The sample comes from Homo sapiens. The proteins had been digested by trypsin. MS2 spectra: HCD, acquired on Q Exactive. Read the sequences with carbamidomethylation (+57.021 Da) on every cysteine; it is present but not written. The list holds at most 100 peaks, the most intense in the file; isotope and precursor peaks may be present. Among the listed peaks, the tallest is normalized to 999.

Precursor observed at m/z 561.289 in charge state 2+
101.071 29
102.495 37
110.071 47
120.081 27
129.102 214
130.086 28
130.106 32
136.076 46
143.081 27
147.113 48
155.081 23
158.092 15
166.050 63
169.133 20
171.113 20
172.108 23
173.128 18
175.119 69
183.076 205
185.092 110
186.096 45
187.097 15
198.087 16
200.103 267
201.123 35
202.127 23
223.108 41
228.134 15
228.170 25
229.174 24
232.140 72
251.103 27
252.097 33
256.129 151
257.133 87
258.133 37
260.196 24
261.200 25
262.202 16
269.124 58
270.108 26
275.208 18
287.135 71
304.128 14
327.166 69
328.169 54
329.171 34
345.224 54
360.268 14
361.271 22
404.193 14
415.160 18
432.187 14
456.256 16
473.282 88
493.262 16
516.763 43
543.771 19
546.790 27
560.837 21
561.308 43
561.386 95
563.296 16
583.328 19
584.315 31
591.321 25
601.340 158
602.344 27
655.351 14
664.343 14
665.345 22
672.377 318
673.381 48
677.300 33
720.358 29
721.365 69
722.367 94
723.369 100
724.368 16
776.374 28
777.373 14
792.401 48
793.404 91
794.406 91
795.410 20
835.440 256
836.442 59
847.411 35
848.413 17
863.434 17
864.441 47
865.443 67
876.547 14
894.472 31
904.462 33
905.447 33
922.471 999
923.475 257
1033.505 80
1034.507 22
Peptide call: AQSYAQQLGR, confident, 99%
Chemical formula: C47H76N16O16 | Calculated monoisotopic mass: 1120.5625 Da | Cleavages seen: 8 of 9 | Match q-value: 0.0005 | Protein match: Nitric oxide synthase 3 (NOS3, P29474) | Precursor neutral mass: 1120.563 Da
Annotated peaks: 175.119 -> y1; 232.140 -> y2; 345.224 -> y3; 473.282 -> y4; 601.340 -> y5; 672.377 -> y6; 835.440 -> y7; 922.471 -> y8; 200.103 -> b2; 287.135 -> b3; 158.092 -> y1-NH3; 456.256 -> y4-NH3; 584.315 -> y5-NH3; 655.351 -> y6-NH3; 904.462 -> y8-H2O; 905.447 -> y8-NH3; 1033.505 -> y9-NH3; 516.763 -> y9-H2O²⁺; 183.076 -> b2-NH3; 269.124 -> b3-H2O; 270.108 -> b3-NH3; 432.187 -> b4-H2O; 172.108 -> a2; 171.113 -> internal LG; 223.108 -> internal SY-CO; 251.103 -> internal SY; 101.071 -> imm Q; 136.076 -> imm Y; 602.344 -> y5 isotope; 673.381 -> y6 isotope; 836.442 -> y7 isotope; 923.475 -> y8 isotope; 1034.507 -> y9-NH3 isotope